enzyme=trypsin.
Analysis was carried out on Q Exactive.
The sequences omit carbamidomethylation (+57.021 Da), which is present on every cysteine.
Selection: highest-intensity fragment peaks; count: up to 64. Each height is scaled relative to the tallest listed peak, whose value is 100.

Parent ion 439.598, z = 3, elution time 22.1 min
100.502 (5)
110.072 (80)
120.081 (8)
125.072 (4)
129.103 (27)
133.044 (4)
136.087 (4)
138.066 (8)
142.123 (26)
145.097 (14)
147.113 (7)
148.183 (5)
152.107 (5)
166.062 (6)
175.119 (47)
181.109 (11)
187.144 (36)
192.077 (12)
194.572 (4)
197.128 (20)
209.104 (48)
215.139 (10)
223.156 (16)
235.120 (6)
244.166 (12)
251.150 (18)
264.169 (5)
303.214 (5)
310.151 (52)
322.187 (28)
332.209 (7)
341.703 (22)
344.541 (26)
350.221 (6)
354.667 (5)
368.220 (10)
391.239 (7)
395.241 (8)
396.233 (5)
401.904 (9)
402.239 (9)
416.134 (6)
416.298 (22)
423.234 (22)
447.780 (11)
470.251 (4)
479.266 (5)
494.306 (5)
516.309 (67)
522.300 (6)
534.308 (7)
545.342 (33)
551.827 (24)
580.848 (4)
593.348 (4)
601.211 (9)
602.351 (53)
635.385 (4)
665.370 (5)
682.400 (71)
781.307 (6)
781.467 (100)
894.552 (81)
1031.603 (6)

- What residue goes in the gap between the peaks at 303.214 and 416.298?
  The match is leucine or isoleucine (L/I): gap 113.084, residue mass 113.084.

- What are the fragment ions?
  y1 (175.12) | y2 (303.21) | y3 (416.30) | y4 (545.34) | y5 (682.40) | y5 2+ (341.70) | y6 (781.47) | y6 2+ (391.24) | y7 (894.55) | y7 2+ (447.78) | y8 (1031.60) | y8 2+ (516.31) | y8 3+ (344.54) | y9 2+ (551.83) | y9 3+ (368.22) | y10 2+ (602.35) | y10 3+ (401.90) | b2 (215.14) | b4 (423.23) | b6 (635.39) | y4-H2O 2+ (264.17) | y5-NH3 (665.37) | y10-H2O 2+ (593.35) | b2-H2O (197.13) | a2 (187.14) | a4 (395.24) | int AH-CO (181.11) | int AH (209.10) | int HL-CO (223.16) | int HL (251.15) | int TAH (310.15) | int AHL (322.19) | int HLV (350.22) | immonium H (110.07) | y10 3+ 13C (402.24)

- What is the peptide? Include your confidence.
  ITAHLVHELKR 0.99